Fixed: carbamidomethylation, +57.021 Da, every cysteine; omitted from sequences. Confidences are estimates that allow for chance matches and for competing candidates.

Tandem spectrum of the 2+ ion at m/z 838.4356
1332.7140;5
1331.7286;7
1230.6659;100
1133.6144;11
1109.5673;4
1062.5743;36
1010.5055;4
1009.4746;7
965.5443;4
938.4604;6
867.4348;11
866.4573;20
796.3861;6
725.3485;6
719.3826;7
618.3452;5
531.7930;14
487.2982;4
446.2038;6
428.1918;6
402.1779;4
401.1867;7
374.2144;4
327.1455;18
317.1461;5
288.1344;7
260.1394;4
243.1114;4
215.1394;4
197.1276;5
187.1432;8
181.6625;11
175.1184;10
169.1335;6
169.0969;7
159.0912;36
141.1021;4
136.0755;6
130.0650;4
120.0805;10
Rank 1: GTWTPAPVFTMIAQR
Posterior probability: 99%
Modified residues: none | Molecular formula: C77H118N20O20S | Theoretical neutral mass: 1674.8552 Da | Precursor error: +0.9 ppm | Bonds covered: 10 of 14 | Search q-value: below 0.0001 | Protein: Phosphoribosylformylglycinamidine cyclo-ligase (purM, I6Y4V6) | Location: 284-298 | Taxon: Mycobacterium tuberculosis | Measured neutral mass: 1674.857 Da | Residues the ladder does not order: G1-W3, P7-V8, A13-Q14
Assigned peaks: 175.1184 = y1 +R; 374.2144 = y3 +AQ; 487.2982 = y4 +I; 618.3452 = y5 +M; 719.3826 = y6 +T; 866.4573 = y7 +F; 1062.5743 = y9 +PV; 531.7930 = y9^2; 1133.6144 = y10 +A; 1230.6659 = y11 +P; 1331.7286 = y12 +T; 446.2038 = b4; 327.1455 = b3-H2O; 428.1918 = b4-H2O; 141.1021 = PA-CO internal; 169.0969 = PA internal; 169.1335 = PV-CO internal; 197.1276 = PV internal; 260.1394 = TW-CO internal; 288.1344 = TW internal; 120.0805 = imm. F; 159.0912 = imm. W

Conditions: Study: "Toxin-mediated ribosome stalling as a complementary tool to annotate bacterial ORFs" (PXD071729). Organism of origin: Mycobacterium tuberculosis H37Rv. Digestion: trypsin. MS/MS acquired on Orbitrap Eclipse.